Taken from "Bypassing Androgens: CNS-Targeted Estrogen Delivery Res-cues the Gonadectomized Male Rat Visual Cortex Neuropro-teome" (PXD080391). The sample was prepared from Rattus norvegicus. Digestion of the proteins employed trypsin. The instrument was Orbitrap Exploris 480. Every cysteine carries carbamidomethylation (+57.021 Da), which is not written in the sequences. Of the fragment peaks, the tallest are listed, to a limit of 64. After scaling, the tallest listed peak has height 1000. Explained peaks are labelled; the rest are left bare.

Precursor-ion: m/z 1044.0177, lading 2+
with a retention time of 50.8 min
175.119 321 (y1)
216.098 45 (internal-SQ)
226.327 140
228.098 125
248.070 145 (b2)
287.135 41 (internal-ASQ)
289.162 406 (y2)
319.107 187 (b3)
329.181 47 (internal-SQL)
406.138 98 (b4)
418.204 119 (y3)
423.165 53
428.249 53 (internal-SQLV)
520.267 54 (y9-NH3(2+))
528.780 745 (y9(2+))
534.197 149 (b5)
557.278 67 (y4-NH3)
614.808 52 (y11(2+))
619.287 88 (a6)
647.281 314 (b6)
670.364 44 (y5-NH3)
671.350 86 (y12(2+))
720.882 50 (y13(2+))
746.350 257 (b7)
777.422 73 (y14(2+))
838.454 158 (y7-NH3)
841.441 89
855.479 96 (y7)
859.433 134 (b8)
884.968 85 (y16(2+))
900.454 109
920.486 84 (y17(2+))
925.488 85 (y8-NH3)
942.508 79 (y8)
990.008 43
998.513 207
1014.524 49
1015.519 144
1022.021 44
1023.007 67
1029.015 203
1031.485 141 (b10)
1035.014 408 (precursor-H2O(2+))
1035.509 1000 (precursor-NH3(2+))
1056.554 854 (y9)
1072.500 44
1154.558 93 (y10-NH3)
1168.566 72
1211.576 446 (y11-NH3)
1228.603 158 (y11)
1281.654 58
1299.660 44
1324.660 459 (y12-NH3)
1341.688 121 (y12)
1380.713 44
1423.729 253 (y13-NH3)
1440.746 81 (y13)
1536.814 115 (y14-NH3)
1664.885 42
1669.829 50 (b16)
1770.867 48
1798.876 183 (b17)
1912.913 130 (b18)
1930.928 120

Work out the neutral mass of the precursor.
Neutral mass = 2 × (m/z − 1.00728) = 2086.021 Da.

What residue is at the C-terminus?
Arginine, symbol R.

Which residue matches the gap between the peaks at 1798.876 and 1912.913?
The distance between the peaks is 114.037, which fits the residue mass of asparagine (N), 114.043.

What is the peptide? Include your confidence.
SCASQLVLGDNSPALRENR
Posterior probability: 0.99

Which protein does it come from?
Aspartate aminotransferase, cytoplasmic (Got1, P13221), residues 82 to 100.

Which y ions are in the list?
y1, y2, y3, y7, y8, y9, y11, y12, y13, y14, y16 and y17.

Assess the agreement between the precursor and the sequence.
That is an error of -0.8 ppm, since the calculated m/z is 1044.0186.